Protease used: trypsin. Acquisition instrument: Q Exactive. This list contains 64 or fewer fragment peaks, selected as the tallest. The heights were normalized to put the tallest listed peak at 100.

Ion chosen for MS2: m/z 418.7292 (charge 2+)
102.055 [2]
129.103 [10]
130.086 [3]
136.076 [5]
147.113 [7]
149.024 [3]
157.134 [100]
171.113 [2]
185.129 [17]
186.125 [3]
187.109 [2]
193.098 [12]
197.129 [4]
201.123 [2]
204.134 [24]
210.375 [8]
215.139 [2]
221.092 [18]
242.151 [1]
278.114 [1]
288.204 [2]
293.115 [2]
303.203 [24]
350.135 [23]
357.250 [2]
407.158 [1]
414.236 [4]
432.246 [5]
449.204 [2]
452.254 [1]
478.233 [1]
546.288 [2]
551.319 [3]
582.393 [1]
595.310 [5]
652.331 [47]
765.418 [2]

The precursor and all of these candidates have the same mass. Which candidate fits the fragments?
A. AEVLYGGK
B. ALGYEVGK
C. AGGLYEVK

Best fit: B
How many b and y ions match? 3 for A, 9 for B and 2 for C.

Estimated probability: 99%
Peak assignments: {"157.134": "a2", "652.331": "y6", "303.203": "y3", "204.134": "y2", "350.135": "int(GYE)", "221.092": "int(GY)", "185.129": "b2", "193.098": "int(GY-CO)", "129.103": "y1-H2O", "147.113": "y1", "595.310": "y5", "136.076": "Imm-Y", "432.246": "y4", "414.236": "y4-H2O", "186.125": "y2-H2O", "130.086": "y1-NH3", "449.204": "int(GYEV)", "765.418": "y7", "293.115": "int(YE)", "102.055": "Imm-E", "171.113": "int(LG)", "187.109": "y2-NH3", "242.151": "b3"}